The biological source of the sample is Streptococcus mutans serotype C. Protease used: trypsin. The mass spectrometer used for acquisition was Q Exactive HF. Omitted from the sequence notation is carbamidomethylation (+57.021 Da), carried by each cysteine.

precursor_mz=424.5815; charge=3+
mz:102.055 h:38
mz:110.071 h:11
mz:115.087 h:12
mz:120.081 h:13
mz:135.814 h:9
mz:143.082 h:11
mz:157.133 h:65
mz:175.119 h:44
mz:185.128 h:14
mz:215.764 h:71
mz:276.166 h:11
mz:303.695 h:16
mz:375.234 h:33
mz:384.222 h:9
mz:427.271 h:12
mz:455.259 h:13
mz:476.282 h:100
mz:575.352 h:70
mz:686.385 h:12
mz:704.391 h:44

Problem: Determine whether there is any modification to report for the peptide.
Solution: No, there is none to report.

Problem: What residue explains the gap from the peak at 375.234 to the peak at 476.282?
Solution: The interval measures 101.048 and matches threonine (T), residue mass 101.048.

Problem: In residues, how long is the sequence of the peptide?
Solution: 13 residues in total.

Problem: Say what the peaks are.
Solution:
102.055,Imm-E
115.087,AA-CO internal
143.082,AA internal
157.133,a2
175.119,y1
185.128,b2
375.234,y3
455.259,b6
476.282,y4
575.352,y5
686.385,y6-H2O
704.391,y6

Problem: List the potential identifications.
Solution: ALAAAGLEVTSIR - 0.99